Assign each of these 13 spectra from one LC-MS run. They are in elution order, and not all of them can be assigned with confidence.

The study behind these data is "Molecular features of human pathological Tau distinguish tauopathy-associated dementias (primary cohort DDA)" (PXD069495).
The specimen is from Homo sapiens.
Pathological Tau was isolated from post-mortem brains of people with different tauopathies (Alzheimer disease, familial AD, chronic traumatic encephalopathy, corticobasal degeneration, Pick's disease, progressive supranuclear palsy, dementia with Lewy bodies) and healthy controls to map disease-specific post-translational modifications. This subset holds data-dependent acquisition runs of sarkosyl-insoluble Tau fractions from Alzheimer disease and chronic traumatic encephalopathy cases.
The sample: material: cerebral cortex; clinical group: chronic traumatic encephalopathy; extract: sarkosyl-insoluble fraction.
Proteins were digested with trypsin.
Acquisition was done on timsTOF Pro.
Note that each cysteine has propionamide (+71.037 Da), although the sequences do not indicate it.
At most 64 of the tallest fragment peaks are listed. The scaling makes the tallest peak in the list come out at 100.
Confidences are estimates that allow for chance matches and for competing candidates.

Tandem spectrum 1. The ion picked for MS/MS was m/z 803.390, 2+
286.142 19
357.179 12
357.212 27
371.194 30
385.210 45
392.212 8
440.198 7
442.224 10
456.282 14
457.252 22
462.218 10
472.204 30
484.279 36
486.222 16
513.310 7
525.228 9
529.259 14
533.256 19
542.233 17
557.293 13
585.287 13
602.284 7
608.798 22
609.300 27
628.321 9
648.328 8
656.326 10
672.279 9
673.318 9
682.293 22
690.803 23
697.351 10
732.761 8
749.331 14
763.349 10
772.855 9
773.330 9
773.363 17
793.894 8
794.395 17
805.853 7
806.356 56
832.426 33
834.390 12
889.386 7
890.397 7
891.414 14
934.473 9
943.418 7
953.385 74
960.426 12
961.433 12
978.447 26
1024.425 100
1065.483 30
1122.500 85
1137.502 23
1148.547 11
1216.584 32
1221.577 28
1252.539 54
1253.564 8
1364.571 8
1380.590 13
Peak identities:
392.212 → y4
648.328 → y6 +QQ
763.349 → y7 +N[+0.9840]
834.390 → y8 +A
891.414 → y9 +G
978.447 → y10 +S
1065.483 → y11 +S
1122.500 → y12 +G
1221.577 → y13 +V
286.142 → b3 +IGD
385.210 → b4 +V
484.279 → b5 +V
628.321 → b7 +GS
960.426 → y10-18
961.433 → y10-17
602.284 → y13-18(2+)
697.351 → b8-18
357.212 → a4
456.282 → a5
794.395 → precursor-18(2+)
371.194 → GDVV internal
Putative peptide: IGDVVGSSGAN[+0.9840]QQTSGK
Match probability: 0.95
Calculated monoisotopic mass: 1604.7642 Da
Intensity explained: 35%
Observed mass: 1604.765 Da

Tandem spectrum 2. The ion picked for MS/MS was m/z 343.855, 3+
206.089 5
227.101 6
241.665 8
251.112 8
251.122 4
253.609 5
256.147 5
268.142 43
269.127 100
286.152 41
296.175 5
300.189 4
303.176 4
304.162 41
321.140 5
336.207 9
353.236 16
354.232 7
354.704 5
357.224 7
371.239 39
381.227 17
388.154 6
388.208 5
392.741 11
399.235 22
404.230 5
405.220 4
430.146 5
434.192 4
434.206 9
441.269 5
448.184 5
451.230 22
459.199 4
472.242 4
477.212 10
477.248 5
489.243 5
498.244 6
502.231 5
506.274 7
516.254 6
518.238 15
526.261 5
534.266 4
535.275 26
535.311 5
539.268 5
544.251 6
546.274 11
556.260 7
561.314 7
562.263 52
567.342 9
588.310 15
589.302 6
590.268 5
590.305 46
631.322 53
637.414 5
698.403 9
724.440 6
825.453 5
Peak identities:
304.162 → y2 +ER
451.230 → y3 +F
534.266 → y4 +T[-18.0106]
631.322 → y5 +P
286.152 → b2 +ER
399.235 → b3 +I
434.206 → y3-17
516.254 → y4-18
268.142 → b2-18
269.127 → b2-17
381.227 → b3-18
561.314 → b5-18
371.239 → a3
Putative peptide: ERIPT[-18.0106]FER
Match probability: 0.90
Calculated monoisotopic mass: 1028.5403 Da
Intensity explained: 48%
Observed mass: 1028.543 Da

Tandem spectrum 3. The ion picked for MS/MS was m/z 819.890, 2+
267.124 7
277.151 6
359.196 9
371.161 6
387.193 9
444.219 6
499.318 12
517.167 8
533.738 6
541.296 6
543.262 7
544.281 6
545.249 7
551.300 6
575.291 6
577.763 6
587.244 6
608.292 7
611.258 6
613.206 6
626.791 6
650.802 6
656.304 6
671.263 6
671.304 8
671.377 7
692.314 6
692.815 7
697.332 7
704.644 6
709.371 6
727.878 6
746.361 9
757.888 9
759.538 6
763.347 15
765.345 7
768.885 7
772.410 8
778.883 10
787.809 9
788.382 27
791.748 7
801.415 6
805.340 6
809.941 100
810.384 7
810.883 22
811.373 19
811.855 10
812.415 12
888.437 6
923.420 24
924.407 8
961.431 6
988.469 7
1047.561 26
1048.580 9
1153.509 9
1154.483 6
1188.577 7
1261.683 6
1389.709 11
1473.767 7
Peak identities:
923.420 → y8
1153.509 → y10 +TE
626.791 → y11(2+) +V
763.347 → y14(2+) +N[+0.9840]GT
444.219 → y4-18
988.469 → y9-64
1188.577 → y11-64
810.883 → precursor-18(2+)
811.373 → precursor-17(2+)
Putative peptide: IN[+0.9840]GTVTENM[+15.9949]SLTDAR
Match probability: 0.25
Observed mass: 1637.765 Da

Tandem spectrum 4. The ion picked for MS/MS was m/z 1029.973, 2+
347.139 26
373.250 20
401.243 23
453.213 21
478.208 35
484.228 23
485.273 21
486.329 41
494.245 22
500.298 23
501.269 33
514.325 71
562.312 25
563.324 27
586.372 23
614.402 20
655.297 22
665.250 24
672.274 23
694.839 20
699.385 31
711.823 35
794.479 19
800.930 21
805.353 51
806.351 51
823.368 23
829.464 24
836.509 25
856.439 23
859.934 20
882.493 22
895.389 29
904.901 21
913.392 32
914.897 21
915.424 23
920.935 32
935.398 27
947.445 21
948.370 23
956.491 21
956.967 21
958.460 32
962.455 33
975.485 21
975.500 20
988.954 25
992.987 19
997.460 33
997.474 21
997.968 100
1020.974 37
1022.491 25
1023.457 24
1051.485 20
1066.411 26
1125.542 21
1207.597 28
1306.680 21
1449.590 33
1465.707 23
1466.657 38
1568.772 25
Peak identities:
562.312 → y5
699.385 → y6 +H
975.485 → y8 +EF
1207.597 → y10 +MT
1466.657 → y13 +GSN[+0.9840]
913.392 → b16(2+)
958.460 → y8-17
947.445 → y17-18(2+)
904.901 → b16-17(2+)
997.968 → precursor-64(2+)
1020.974 → precursor-18(2+)
Putative peptide: FGQM[+15.9949]LGSN[+0.9840]MTEFHSQISK
Match probability: 0.35
Observed mass: 2057.931 Da

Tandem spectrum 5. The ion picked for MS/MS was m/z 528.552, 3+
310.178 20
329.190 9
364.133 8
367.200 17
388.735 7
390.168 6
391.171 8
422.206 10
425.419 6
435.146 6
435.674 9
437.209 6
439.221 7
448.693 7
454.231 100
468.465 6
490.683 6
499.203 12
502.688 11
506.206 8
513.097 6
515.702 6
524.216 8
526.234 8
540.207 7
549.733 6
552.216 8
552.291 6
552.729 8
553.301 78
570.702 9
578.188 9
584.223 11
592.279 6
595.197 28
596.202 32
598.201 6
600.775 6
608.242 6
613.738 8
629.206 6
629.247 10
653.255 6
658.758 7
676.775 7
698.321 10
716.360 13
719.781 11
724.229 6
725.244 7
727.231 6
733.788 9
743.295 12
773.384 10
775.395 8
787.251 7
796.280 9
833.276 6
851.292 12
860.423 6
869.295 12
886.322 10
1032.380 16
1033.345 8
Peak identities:
310.178 → y2 +YK
367.200 → y3 +G
454.231 → y4 +S
553.301 → y5 +V
716.360 → y6 +Y
773.384 → y7 +G
860.423 → y8 +S
595.197 → b5
437.209 → y4-17
422.206 → y8-17(2+)
676.775 → y12-17(2+)
733.788 → y13-18(2+)
Putative peptide: VDLVDESGYVSGYK + an iron(III) ion in place of three protons (+52.911 Da) (site open)
Match probability: 0.90
Observed mass: 1582.634 Da

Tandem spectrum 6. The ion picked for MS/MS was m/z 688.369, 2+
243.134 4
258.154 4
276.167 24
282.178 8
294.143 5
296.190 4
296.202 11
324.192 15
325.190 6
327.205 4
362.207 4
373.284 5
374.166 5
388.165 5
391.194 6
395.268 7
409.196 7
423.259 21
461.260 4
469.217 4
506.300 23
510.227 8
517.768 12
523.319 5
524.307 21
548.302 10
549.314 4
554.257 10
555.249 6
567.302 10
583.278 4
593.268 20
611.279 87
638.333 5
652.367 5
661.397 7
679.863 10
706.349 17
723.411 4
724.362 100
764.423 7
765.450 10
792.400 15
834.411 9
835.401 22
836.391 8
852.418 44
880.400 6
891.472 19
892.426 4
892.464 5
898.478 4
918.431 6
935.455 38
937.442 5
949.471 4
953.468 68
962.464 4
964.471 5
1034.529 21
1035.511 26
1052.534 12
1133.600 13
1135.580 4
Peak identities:
276.167 → y2 +TR
391.194 → y3 +D
554.257 → y4 +Y
611.279 → y5 +G
724.362 → y6 +L
852.418 → y7 +Q
953.468 → y8 +T
1052.534 → y9 +V
324.192 → b3 +[-18.0106]-ELV
423.259 → b4 +V
524.307 → b5 +T
652.367 → b6 +Q
765.450 → b7 +L
258.154 → y2-18
374.166 → y3-17
593.268 → y5-18
706.349 → y6-18
834.411 → y7-18
835.401 → y7-17
935.455 → y8-18
1034.529 → y9-18
1035.511 → y9-17
517.768 → y9-18(2+)
1133.600 → y10-18
567.302 → y10-18(2+)
506.300 → b5-18
395.268 → a4
Putative peptide: [-18.0106]-ELVVTQLGYDTR
Match probability: 0.40
Observed mass: 1374.723 Da

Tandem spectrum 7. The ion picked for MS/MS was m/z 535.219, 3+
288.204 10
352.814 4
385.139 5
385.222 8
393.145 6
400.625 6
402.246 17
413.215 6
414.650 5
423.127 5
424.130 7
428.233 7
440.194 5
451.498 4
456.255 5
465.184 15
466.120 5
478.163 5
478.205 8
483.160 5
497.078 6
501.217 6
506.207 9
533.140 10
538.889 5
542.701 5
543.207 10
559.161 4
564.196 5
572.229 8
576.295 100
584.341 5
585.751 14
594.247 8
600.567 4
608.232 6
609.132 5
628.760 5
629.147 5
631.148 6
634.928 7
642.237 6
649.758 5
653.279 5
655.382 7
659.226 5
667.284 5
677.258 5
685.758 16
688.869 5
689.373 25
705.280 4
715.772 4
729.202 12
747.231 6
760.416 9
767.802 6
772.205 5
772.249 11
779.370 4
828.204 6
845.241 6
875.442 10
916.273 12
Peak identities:
288.204 → y2 +LR
402.246 → y3 +N
576.295 → y4 +C
689.373 → y5 +L
760.416 → y6 +A
875.442 → y7 +D
628.760 → y10(2+) +ND[+52.9115]V
729.202 → b6
385.222 → y3-17
Putative peptide: AFENDVDALCNLR with an iron(III) ion in place of three protons (+52.911 Da) (unlocalised)
Match probability: 0.90
Observed mass: 1602.635 Da

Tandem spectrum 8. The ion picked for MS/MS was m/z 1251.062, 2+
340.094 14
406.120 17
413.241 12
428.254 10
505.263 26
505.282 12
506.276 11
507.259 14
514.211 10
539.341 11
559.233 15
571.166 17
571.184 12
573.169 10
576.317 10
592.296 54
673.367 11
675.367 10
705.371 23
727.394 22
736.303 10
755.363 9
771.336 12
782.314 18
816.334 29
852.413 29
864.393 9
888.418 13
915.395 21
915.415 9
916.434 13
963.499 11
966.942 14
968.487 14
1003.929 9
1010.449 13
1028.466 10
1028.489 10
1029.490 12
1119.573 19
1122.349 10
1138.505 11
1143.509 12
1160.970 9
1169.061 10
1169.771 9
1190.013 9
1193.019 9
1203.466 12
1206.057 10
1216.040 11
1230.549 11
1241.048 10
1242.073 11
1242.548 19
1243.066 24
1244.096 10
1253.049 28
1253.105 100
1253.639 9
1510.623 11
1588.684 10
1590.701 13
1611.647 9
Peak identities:
340.094 → y2 +CM[+15.9949]
571.166 → y4 +GC
1510.623 → y12
1611.647 → y13 +T
413.241 → b4
727.394 → b7 +SQV
1119.573 → b10 +YTQ
852.413 → b15-17(2+)
1242.073 → precursor-18(2+)
1242.548 → precursor-17(2+)
Putative peptide: IADISQVYTQNAEMRPLGCCM[+15.9949]
Match probability: 0.65
Not ruled out: IADISQVYTQNAEM[+15.9949]RPLGCCM - 0.05
Observed mass: 2500.109 Da

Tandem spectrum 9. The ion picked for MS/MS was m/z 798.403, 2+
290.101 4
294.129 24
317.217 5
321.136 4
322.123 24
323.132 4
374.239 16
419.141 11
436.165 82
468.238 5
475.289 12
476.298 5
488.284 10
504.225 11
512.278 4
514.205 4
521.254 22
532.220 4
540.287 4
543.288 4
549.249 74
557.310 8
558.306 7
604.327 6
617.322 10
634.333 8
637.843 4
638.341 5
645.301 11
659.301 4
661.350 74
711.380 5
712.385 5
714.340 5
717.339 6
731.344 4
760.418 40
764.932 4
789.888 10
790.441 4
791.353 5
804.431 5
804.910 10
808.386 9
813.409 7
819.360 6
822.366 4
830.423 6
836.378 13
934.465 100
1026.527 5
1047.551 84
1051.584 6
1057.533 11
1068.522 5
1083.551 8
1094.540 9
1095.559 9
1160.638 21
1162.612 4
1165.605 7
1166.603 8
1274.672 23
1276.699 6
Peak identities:
317.217 → y3 +LGK
374.239 → y4 +G
475.289 → y5 +T
604.327 → y6 +E
661.350 → y7 +G
760.418 → y8 +V
934.465 → y9 +C
1047.551 → y10 +L
1160.638 → y11 +I
1274.672 → y12 +N
637.843 → y12(2+)
711.380 → y13(2+) +F
322.123 → b2 +CF
436.165 → b3 +N
549.249 → b4 +I
836.378 → b6 +LC
419.141 → b3-17
532.220 → b4-17
645.301 → b5-17
819.360 → b6-17
294.129 → a2
521.254 → a4
808.386 → a6
789.888 → precursor-17(2+)
488.284 → FNIL internal
638.341 → y12(2+) M+1
Putative peptide: CFNILCVGETGLGK
Match probability: 0.50
Not ruled out: CFNILCVGETGIGK - 0.50
Observed mass: 1594.791 Da

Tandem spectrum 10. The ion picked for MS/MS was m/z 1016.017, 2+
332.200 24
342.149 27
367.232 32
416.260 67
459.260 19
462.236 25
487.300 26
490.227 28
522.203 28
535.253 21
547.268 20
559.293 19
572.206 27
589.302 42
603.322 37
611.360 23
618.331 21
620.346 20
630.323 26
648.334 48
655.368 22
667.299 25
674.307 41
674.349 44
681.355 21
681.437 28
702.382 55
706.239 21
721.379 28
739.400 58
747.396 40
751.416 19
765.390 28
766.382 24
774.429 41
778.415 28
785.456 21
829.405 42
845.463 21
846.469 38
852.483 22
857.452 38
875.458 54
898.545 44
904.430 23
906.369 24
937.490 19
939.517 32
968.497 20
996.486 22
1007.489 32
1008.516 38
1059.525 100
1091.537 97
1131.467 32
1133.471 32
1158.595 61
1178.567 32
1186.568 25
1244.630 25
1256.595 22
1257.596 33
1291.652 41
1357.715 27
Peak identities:
416.260 → y3 +LQR
487.300 → y4 +A
618.331 → y5 +M
774.429 → y7 +GV
845.463 → y8 +A
1244.630 → y12
1357.715 → y13 +L
674.307 → b6
1186.568 → b11
1257.596 → b12 +A
1007.489 → precursor-17(2+)
Putative peptide: IESTQDLGNDLAGVMALQR
Match probability: 0.85
Calculated monoisotopic mass: 2030.0103 Da
Intensity explained: 17%
Observed mass: 2030.019 Da

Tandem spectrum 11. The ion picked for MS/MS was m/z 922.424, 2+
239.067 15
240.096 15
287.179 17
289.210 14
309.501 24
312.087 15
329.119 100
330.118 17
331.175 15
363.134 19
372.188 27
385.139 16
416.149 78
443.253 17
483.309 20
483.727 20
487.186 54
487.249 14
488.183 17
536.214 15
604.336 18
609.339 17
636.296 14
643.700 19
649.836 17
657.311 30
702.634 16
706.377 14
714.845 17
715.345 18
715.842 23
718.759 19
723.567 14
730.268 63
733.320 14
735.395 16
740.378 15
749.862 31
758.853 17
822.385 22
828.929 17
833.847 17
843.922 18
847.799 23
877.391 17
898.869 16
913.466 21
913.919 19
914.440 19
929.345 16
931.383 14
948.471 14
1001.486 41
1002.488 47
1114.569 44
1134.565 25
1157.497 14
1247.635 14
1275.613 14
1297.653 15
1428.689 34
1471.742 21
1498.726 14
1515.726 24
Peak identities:
329.119 → y2 +YM[+15.9949]
416.149 → y3 +S
487.186 → y4 +A
730.268 → y6 +NE
740.378 → b7
1001.486 → b9 +NF
1114.569 → b10 +I
1428.689 → b13 +NEA
714.845 → b13(2+)
1515.726 → b14 +S
715.345 → b13(2+) M+1
715.842 → b13(2+) M+2
1002.488 → b9 M+1
Putative peptide: GVFHGIENFINEASYM[+15.9949]
Match probability: 0.75
Observed mass: 1842.833 Da

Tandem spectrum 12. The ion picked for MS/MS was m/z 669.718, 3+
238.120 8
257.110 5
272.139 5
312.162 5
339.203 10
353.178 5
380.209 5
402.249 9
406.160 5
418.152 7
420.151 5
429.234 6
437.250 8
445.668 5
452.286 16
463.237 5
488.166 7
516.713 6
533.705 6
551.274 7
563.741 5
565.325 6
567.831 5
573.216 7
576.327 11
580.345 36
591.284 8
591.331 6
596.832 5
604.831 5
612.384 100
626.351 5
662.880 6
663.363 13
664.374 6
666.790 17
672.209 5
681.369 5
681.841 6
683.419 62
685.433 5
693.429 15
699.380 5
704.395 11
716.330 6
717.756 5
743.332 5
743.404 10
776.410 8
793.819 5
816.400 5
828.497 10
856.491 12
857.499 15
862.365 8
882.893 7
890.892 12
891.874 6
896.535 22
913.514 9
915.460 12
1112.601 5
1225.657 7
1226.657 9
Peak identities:
402.249 → y3 +INR
612.384 → y5 +PI
683.419 → y6 +A
896.535 → y8 +NV
576.327 → y11(2+) +GPT
339.203 → b3 +LPQ
452.286 → b4 +I
580.345 → b5 +Q
693.429 → b6 +L
856.491 → b7 +Y
913.514 → b8 +G
1225.657 → b11 +PTN
828.497 → a7
743.404 → PQIQLY internal
1226.657 → b11 M+1
Putative peptide: LPQIQLYGPTNVAPIINR
Match probability: 0.99
Calculated monoisotopic mass: 2006.1313 Da
Intensity explained: 51%
Observed mass: 2006.132 Da

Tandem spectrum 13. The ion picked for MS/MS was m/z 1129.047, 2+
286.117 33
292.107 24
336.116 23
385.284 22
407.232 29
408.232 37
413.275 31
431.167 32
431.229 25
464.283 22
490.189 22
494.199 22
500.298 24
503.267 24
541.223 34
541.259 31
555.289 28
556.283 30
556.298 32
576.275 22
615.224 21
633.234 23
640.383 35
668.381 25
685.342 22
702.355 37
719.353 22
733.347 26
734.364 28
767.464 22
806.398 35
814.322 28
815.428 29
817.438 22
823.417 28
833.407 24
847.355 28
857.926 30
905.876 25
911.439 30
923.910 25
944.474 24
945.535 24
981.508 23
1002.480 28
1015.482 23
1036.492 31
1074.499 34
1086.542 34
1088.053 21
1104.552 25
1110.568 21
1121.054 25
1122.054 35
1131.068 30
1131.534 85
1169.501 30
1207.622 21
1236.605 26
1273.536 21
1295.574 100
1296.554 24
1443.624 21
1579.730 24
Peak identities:
407.232 → y3 +PYK
806.398 → y7
1295.574 → y11
413.275 → b4
500.298 → b5 +S
815.428 → b7 +WE
668.381 → b6-18
944.474 → b8-18
Putative peptide: SVLLSWEFPDNYNSPTPYK
Match probability: 0.55
Observed mass: 2256.079 Da